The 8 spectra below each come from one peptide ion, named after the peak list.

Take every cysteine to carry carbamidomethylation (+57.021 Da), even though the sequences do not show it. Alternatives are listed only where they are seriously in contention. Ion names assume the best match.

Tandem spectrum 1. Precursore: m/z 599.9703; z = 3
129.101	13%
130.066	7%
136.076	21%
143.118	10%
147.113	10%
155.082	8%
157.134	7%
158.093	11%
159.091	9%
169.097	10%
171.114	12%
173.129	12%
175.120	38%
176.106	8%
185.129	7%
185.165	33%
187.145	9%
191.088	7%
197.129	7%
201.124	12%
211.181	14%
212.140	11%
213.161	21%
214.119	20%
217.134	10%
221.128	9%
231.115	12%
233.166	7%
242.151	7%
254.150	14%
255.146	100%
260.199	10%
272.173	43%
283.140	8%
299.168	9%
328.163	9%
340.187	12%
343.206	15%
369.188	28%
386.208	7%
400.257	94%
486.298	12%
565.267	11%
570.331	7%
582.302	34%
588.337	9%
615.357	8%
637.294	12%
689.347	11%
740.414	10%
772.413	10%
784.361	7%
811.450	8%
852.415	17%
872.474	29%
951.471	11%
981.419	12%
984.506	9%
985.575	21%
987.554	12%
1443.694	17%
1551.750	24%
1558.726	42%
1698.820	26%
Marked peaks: 175.120 (y1 +R) | 615.357 (y6) | 637.294 (b6) | 784.361 (b7 +F) | 158.093 (y1-NH3)
Proposed peptide: HEEVAAFAAGAEAQIAGR, 0.90
Modifications: none | Mass error: +4.7 ppm | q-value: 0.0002 | Protein: Pyruvate dehydrogenase (Ubiquinone) (poxB, A0ABY3YVT6) | Position in protein: 50-67 | Species: Streptomyces rimosus | Measured neutral mass: 1796.889 Da

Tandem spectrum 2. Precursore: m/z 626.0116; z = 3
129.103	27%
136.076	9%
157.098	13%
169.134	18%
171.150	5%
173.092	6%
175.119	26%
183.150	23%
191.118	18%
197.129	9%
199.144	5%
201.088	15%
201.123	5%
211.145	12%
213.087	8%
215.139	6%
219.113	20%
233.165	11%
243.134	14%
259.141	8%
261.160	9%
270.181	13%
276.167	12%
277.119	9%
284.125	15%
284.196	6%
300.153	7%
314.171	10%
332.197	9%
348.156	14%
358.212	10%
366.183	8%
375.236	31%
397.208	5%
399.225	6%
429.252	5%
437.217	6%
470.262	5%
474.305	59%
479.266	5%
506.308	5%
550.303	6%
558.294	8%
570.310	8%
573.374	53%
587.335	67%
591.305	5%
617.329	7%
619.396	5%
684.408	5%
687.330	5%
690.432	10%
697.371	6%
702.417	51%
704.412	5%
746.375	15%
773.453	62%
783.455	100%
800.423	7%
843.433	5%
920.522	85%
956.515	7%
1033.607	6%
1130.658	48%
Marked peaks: 175.119 (y1 +R) | 276.167 (y2 +T) | 375.236 (y3 +V) | 474.305 (y4 +V) | 573.374 (y5 +V) | 702.417 (y6 +E) | 773.453 (y7 +A) | 920.522 (y8 +F) | 1033.607 (y9 +I) | 1130.658 (y10 +P) | 157.098 (b2 +GV) | 270.181 (b3 +L) | 399.225 (b4 +E) | 470.262 (b5 +A) | 617.329 (b6 +F) | 746.375 (b7 +E) | 843.433 (b8 +P) | 956.515 (b9 +I) | 259.141 (y2-NH3) | 358.212 (y3-NH3) | 684.408 (y6-H2O) | 129.103 (a2) | 171.150 (internal VV-CO) | 173.092 (internal EA-CO) | 183.150 (internal PI-CO) | 191.118 (internal AF-CO) | 199.144 (internal VV) | 201.088 (internal EA) | 201.123 (internal VT) | 211.145 (internal PI) | 215.139 (internal LE-CO) | 219.113 (internal AF) | 233.165 (internal IF-CO) | 243.134 (internal LE) | 261.160 (internal IF) | 277.119 (internal FE) | 314.171 (internal LEA) | 332.197 (internal IFA) | 348.156 (internal EAF) | 429.252 (internal PIFA) | 558.294 (internal PIFAE)
Proposed peptide: GVLEAFEPIFAEVVVTR, 0.99
Modifications: none | Mass error: -0.7 ppm | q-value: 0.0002 | Protein: tetrahydrofolate synthase (fgs, A0ABY3Z699) | Position in protein: 434-450 | Species: Streptomyces rimosus | Measured neutral mass: 1875.013 Da

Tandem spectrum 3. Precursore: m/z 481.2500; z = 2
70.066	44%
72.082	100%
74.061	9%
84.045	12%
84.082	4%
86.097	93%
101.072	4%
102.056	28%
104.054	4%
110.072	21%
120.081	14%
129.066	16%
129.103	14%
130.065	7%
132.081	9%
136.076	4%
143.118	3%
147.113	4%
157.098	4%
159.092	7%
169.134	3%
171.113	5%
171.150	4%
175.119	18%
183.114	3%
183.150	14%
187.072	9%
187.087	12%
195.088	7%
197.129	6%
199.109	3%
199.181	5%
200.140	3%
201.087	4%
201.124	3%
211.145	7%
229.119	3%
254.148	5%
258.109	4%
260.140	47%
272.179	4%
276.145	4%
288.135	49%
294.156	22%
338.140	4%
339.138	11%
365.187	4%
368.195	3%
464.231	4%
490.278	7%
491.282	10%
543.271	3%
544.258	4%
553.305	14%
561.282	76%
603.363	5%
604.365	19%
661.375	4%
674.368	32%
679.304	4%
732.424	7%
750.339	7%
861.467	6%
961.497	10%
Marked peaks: 175.119 (y1 +R) | 464.231 (y4 +TMG) | 561.282 (y5 +P) | 674.368 (y6 +L) | 288.135 (b2 +TW) | 543.271 (y5-H2O) | 544.258 (y5-NH3) | 74.061 (a1) | 260.140 (a2) | 961.497 (parent) | 171.113 (internal PT-CO) | 183.150 (internal LP-CO) | 199.109 (internal PT) | 211.145 (internal LP) | 70.066 (imm P) | 86.097 (imm L/I) | 104.054 (imm M) | 159.092 (imm W)
Proposed peptide: TWLPTMGR, 0.98
Modifications: none | Mass error: +0.3 ppm | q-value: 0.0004 | Protein: DUF885 domain-containing protein (SRIMR7_37235, A0ABY3ZEA7) | Position in protein: 362-369 | Species: Streptomyces rimosus | Measured neutral mass: 960.485 Da

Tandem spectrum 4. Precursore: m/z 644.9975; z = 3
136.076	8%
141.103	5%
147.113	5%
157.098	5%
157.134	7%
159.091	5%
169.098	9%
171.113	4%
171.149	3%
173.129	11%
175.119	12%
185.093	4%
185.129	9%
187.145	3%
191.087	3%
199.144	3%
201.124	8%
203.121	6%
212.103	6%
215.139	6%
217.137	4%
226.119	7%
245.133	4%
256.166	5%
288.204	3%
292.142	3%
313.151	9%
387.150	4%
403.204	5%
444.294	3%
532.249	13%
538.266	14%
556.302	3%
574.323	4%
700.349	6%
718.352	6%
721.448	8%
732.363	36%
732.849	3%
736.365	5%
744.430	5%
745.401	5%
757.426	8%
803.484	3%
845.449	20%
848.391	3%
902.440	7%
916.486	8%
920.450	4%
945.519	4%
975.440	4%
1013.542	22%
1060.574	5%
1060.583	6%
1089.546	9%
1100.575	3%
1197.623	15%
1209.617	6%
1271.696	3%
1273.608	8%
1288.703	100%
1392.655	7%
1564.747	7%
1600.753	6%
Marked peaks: 175.119 (y1 +R) | 403.204 (y3 +NN) | 532.249 (y4 +E) | 732.363 (y6 +SL) | 845.449 (y7 +L) | 916.486 (y8 +A) | 1013.542 (y9 +P) | 1100.575 (y10 +S) | 1197.623 (y11 +P) | 212.103 (b2 +PN) | 313.151 (b3 +T) | 538.266 (b5 +PQ) | 736.365 (b7 +PT) | 920.450 (b9 +PS) | 718.352 (b7-H2O) | 902.440 (b9-H2O)
Proposed peptide: PNTPQPTPSPALSLENNR, 0.90
Modifications: none | Mass error: +0.3 ppm | Measured neutral mass: 1931.971 Da

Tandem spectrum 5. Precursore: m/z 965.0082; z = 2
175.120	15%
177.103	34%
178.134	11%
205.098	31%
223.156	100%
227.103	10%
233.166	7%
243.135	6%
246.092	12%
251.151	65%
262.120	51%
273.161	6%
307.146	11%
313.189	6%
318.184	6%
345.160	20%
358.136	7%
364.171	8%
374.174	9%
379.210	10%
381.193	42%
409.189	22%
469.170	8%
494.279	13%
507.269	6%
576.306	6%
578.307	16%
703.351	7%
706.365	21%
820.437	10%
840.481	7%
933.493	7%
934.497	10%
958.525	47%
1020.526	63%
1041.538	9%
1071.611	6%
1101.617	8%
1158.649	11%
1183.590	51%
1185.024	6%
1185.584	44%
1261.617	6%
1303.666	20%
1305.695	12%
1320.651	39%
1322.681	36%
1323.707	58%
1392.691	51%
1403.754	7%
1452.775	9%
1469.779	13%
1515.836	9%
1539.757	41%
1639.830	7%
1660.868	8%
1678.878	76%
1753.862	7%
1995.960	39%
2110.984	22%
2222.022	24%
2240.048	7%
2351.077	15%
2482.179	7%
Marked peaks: 576.306 (y5) | 958.525 (y9) | 1071.611 (y10 +L) | 1158.649 (y11 +S) | 1305.695 (y12 +F) | 1452.775 (y13 +F) | 1678.878 (y15 +PE) | 251.151 (b2 +HI) | 1660.868 (y15-H2O) | 223.156 (a2) | 374.174 (internal PEF)
Proposed peptide: HIPEFFSLPTAIDNSLK, 0.90
Modifications: none | Mass error: -1.3 ppm | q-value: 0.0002 | Protein: Phosphoserine aminotransferase (serC2, A0ABY3Z034) | Position in protein: 226-242 | Species: Streptomyces rimosus | Measured neutral mass: 1928.002 Da

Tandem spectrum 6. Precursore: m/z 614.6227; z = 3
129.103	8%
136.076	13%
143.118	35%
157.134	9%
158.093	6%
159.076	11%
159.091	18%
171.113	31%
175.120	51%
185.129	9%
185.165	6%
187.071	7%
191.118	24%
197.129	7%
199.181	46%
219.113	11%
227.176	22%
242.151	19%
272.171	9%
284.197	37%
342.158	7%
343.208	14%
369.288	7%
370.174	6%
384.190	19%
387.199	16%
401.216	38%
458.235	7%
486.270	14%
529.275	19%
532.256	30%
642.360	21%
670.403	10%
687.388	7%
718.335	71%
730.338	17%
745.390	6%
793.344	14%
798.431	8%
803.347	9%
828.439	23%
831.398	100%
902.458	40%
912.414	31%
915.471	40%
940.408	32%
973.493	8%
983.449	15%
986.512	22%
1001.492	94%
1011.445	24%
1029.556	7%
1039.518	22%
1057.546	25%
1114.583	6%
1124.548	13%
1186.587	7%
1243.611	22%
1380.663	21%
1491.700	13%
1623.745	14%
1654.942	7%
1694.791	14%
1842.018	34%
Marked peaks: 175.120 (y1 +R) | 401.216 (y3 +PE) | 532.256 (y4 +M) | 718.335 (y5 +W) | 902.458 (y7 +AL) | 1039.518 (y8 +H) | 1186.587 (y9 +F) | 1243.611 (y10 +G) | 1380.663 (y11 +H) | 1623.745 (y13 +DQ) | 1694.791 (y14 +A) | 219.113 (b2 +FA) | 803.347 (b7) | 940.408 (b8 +H) | 1011.445 (b9 +A) | 158.093 (y1-NH3) | 384.190 (y3-NH3) | 1491.700 (y12-NH3) | 191.118 (a2) | 912.414 (a8) | 983.449 (a9) | 342.158 (internal HGF) | 159.091 (imm W)
Proposed peptide: FADQHGFHALWMPER, 0.99
Modifications: none | Mass error: -0.3 ppm | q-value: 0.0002 | Protein: Linear gramicidin synthase subunit B (lgrB1, A0ABY3YSQ8) | Position in protein: 613-627 | Species: Streptomyces rimosus | Measured neutral mass: 1840.846 Da

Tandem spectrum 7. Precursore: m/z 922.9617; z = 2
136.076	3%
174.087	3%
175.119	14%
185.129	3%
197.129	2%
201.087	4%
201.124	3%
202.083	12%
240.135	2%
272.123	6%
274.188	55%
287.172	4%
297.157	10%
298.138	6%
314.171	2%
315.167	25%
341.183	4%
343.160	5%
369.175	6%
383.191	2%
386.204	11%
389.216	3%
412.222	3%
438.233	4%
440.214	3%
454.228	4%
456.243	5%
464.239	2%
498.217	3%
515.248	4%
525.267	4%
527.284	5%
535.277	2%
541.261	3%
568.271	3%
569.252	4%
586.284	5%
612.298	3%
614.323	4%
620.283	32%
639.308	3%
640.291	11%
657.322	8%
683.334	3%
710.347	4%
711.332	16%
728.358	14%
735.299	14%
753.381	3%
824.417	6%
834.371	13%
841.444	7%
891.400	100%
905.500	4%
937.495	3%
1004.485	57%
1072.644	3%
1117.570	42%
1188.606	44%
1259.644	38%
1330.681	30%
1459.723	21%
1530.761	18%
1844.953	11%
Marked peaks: 175.119 (y1 +R) | 274.188 (y2 +V) | 389.216 (y3 +D) | 620.283 (y5 +CA) | 891.400 (y8 +GVD) | 1004.485 (y9 +L) | 1117.570 (y10 +L) | 1188.606 (y11 +A) | 1259.644 (y12 +A) | 1330.681 (y13 +A) | 1459.723 (y14 +E) | 1530.761 (y15 +A) | 202.083 (b2 +NS) | 315.167 (b3 +L) | 386.204 (b4 +A) | 515.248 (b5 +E) | 586.284 (b6 +A) | 657.322 (b7 +A) | 728.358 (b8 +A) | 841.444 (b9 +L) | 297.157 (b3-H2O) | 298.138 (b3-NH3) | 369.175 (b4-NH3) | 498.217 (b5-NH3) | 568.271 (b6-H2O) | 569.252 (b6-NH3) | 639.308 (b7-H2O) | 640.291 (b7-NH3) | 710.347 (b8-H2O) | 711.332 (b8-NH3) | 824.417 (b9-NH3) | 937.495 (b10-NH3) | 174.087 (a2) | 287.172 (a3) | 185.129 (internal LA) | 201.087 (internal AE) | 201.124 (internal SL) | 272.123 (internal AEA) | 314.171 (internal LAE) | 343.160 (internal AEAA)
Proposed peptide: NSLAEAAALLGVDCADVR, 0.99
Modifications: only the fixed ones | Mass error: -0.5 ppm | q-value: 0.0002 | Protein: Xaa-Pro aminopeptidase (pepPI, A0ABY3Z1R9) | Position in protein: 152-169 | Species: Streptomyces rimosus | Measured neutral mass: 1843.909 Da

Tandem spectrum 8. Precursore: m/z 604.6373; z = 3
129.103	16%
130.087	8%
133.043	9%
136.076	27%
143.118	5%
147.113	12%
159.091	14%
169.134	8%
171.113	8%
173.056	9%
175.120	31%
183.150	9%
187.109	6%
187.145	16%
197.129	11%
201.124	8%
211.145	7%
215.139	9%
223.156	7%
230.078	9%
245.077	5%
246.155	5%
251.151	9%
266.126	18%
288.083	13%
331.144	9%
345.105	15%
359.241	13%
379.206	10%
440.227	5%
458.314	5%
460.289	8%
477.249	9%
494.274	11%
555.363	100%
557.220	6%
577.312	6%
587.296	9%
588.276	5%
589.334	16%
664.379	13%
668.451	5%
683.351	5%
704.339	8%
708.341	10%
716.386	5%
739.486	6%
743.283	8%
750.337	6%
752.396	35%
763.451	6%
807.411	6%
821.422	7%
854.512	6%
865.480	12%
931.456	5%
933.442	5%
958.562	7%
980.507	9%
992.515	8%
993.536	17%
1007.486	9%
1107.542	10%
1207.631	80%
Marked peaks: 175.120 (y1 +R) | 246.155 (y2 +A) | 359.241 (y3 +I) | 458.314 (y4 +V) | 555.363 (y5 +P) | 668.451 (y6 +L) | 739.486 (y7 +A) | 854.512 (y8 +D) | 171.113 (b2 +VA) | 331.144 (b3 +C) | 143.118 (a2) | 557.220 (internal PTQDD) | 133.043 (imm C(cam))
Proposed peptide: VACPTQDDADALPVIAR, 0.99
Modifications: only the fixed ones | Mass error: +0.9 ppm | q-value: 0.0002 | Protein: 4-hydroxy-3-methylbut-2-en-1-yl diphosphate synthase (flavodoxin) (ispG2, A0ABY3YYD4) | Position in protein: 70-86 | Species: Streptomyces rimosus | Measured neutral mass: 1810.890 Da

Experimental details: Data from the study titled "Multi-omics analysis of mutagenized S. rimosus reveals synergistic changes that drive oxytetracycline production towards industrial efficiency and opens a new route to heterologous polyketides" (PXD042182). Biological source: Streptomyces rimosus subsp. rimosus. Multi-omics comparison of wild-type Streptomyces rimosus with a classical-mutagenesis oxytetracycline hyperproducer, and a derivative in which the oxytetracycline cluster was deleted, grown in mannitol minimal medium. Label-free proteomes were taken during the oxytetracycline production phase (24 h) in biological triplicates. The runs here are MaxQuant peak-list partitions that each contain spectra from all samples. Protease used: trypsin. MS instrument: Q Exactive HF. Fragment m/z values are singly charged equivalents where a charge could be assigned, and as recorded otherwise.